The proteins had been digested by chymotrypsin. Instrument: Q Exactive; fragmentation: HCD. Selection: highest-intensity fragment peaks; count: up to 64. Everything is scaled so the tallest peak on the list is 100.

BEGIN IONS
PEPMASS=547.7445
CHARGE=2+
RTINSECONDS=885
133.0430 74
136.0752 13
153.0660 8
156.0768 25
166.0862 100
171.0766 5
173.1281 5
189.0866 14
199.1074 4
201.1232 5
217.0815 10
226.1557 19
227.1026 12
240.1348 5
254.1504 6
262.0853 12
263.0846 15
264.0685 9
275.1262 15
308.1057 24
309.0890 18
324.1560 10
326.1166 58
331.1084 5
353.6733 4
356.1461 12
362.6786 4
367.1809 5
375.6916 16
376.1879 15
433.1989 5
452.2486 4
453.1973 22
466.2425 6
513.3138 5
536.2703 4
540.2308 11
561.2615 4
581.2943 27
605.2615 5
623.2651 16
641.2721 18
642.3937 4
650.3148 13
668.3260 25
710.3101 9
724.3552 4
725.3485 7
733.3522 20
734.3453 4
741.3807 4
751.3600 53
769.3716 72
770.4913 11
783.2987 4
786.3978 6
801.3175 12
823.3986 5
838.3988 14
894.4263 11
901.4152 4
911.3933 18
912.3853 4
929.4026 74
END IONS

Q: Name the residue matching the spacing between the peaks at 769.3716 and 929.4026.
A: With a residue mass of 160.0306, cysteine (C) with carbamidomethylation matches the gap of 160.0310.

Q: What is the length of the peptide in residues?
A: Residues: 9.

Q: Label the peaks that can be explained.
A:
y1 +F	166.0862
y2 +C[Carbamidomethyl]	326.1166
b2 +KP	226.1557
b4 +PE	452.2486
b5 +E	581.2943
b6 +S	668.3260
b7 +T	769.3716
b8 +C[Carbamidomethyl]	929.4026
y2-H2O	308.1057
b6-H2O	650.3148
b7-H2O	751.3600
b7-H2O++	376.1879
b8-H2O	911.3933
b8-NH3	912.3853
a7	741.3807
internal-ST-H2O	171.0766
internal-ST	189.0866
internal-PE-CO	199.1074
internal-ES	217.0815
internal-PE	227.1026
internal-TC[Carbamidomethyl]	262.0853
internal-PPE	324.1560
internal-PEE	356.1461
internal-PPEE	453.1973
internal-PPEES	540.2308
Imm-C(cam)	133.0430

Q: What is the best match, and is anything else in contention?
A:
- KPPEESTC[Carbamidomethyl]F - 99%